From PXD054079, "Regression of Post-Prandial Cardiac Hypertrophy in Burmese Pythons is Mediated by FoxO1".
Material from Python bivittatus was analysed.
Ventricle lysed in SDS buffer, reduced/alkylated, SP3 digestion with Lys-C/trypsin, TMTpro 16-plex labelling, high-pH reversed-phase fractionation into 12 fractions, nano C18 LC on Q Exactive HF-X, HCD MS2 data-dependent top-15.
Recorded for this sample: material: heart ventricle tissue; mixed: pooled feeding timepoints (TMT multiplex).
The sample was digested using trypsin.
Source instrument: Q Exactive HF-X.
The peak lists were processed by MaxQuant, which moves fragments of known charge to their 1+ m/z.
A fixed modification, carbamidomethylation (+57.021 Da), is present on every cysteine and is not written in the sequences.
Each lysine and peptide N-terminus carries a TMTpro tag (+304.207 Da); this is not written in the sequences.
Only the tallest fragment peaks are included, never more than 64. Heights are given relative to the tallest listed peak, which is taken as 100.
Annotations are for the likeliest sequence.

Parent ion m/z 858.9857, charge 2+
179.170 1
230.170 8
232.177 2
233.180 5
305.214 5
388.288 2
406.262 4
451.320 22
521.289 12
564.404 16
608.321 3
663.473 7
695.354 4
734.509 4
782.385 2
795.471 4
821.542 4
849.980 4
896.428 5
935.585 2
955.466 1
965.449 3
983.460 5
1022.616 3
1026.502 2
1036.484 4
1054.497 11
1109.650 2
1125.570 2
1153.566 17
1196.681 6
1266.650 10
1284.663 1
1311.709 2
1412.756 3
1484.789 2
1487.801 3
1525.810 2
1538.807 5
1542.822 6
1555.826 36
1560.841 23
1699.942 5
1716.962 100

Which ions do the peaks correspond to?
451.320	y1 +K
564.404	y2 +L
663.473	y3 +V
734.509	y4 +A
821.542	y5 +S
935.585	y6 +N
1022.616	y7 +S
1109.650	y8 +S
1196.681	y9 +S
1311.709	y10 +D
406.262	b1 +T
521.289	b2 +D
608.321	b3 +S
695.354	b4 +S
782.385	b5 +S
896.428	b6 +N
983.460	b7 +S
1054.497	b8 +A
1153.566	b9 +V
1266.650	b10 +L
965.449	b7-18
1036.484	b8-18
955.466	a7
1026.502	a8
1125.570	a9
849.980	precursor-18^2+
1716.962	precursor
305.214	intact tag

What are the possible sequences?
TDSSSNSAVLK
Match confidence: confident, 99%

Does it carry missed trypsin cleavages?
It has none.